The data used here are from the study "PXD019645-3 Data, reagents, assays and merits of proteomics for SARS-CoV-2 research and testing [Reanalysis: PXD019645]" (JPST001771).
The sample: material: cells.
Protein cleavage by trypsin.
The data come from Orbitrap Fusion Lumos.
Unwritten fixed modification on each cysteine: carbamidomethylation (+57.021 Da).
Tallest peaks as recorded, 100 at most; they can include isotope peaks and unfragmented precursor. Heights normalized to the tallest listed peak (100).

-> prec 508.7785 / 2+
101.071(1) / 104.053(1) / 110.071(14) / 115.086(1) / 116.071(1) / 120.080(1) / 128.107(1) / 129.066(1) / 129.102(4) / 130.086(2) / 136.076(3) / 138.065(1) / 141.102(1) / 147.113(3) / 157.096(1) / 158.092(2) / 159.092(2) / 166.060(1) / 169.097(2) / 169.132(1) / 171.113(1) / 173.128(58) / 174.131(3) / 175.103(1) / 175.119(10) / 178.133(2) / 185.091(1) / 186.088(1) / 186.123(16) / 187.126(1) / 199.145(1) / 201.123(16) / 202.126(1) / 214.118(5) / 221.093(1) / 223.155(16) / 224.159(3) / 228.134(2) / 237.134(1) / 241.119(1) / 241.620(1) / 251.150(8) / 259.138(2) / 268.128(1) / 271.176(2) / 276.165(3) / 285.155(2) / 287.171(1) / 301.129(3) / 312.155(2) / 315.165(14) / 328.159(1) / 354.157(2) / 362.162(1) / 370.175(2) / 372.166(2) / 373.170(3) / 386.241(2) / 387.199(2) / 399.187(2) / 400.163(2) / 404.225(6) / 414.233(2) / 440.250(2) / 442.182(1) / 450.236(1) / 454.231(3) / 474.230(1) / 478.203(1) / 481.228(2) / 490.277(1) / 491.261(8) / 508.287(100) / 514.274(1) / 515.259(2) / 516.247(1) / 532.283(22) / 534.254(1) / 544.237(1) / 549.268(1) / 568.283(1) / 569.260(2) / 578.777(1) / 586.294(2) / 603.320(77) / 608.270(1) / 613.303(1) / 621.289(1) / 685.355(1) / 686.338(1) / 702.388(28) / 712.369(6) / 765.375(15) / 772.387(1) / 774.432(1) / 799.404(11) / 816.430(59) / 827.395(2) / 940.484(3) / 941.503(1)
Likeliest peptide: SLNVAQQTR
Certainty: secure
Calculated monoisotopic mass: 1015.5411 Da
Intensity explained: 58%
Bonds covered: 7 of 8
Precursor neutral mass: 1015.542 Da
Order taken from the database: S1-L2
Marked peaks: 101.071 immonium Q, 158.092 y1-NH3, 171.113 internal-VA, 173.128 a2, 174.131 a2 iso1, 175.119 y1, 186.123 internal-NV-CO, 187.126 internal-NV-CO iso1, 201.123 b2, 202.126 b2 iso1, 214.118 internal-NV, 228.134 internal-LN, 259.138 y2-NH3, 276.165 y2, 285.155 internal-NVA, 287.171 a3, 315.165 b3, 328.159 internal-AQQ, 386.241 a4, 387.199 y3-NH3, 404.225 y3, 414.233 b4, 514.274 y4-H2O, 515.259 y4-NH3, 532.283 y4, 586.294 y5-NH3, 603.320 y5, 685.355 y6-NH3, 702.388 y6, 799.404 y7-NH3, 816.430 y7